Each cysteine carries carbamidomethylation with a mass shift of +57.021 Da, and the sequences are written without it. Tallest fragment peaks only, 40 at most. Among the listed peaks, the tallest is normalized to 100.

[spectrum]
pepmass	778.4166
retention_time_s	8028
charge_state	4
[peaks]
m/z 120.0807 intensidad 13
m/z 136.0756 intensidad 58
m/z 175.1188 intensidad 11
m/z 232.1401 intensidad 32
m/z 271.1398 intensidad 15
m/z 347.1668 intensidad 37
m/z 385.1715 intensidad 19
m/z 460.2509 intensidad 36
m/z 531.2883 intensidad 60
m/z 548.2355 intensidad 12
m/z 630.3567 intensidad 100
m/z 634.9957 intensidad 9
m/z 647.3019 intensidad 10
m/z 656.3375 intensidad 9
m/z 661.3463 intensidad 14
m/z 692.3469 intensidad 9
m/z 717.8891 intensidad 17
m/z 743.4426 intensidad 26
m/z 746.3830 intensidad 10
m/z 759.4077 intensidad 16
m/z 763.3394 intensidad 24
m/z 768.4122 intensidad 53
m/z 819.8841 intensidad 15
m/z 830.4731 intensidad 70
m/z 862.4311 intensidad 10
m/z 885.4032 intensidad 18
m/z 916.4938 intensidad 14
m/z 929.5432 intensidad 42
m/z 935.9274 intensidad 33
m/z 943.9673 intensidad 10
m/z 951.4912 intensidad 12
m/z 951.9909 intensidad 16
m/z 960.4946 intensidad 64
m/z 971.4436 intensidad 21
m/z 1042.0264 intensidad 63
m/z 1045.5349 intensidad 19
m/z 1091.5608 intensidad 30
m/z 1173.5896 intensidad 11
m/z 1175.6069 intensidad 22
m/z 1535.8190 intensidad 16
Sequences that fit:
* VPHSRN(deam)SITLTNLTPGTEYVVSIVALN(deam)GR - moderate, 75%
* VPHSRNSITLTN(deam)LTPGTEYVVSIVALN(deam)GR - very low, 15%
Source protein: Fibronectin (FN1, P02751); Residues: 1497-1525; Protein's organism: Homo sapiens
Assigned peaks (top candidate): y1 (175.1188), y2 (232.1401), y3 (347.1668), y4 (460.2509), y5 (531.2883), y6 (630.3567), y7 (743.4426), y8 (830.4731), y9 (929.5432), b6 (692.3469), b12^2 (661.3463), b13^2 (717.8891), b14 (1535.8190), b14^2 (768.4122), b18^2 (960.4946), b19^2 (1042.0264), b20^2 (1091.5608), b14-H2O^2 (759.4077), b18-H2O^2 (951.4912), b22-H2O^2 (1175.6069), int. PGTE (385.1715), int. PGTEY (548.2355), int. PGTEYV (647.3019), Y immonium (136.0756), b18-H2O^2 13C (951.9909)

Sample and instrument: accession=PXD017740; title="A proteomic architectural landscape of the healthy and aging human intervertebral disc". The sample was taken from Homo sapiens. Sample details: material: intervertebral disc; extract: 4M guanidine hydrochloride extract, tryptic peptides; fraction: high pH reversed-phase fraction 2. Proteins were subjected to digestion with trypsin. Fragmentation by HCD; spectra measured on Orbitrap Fusion Lumos.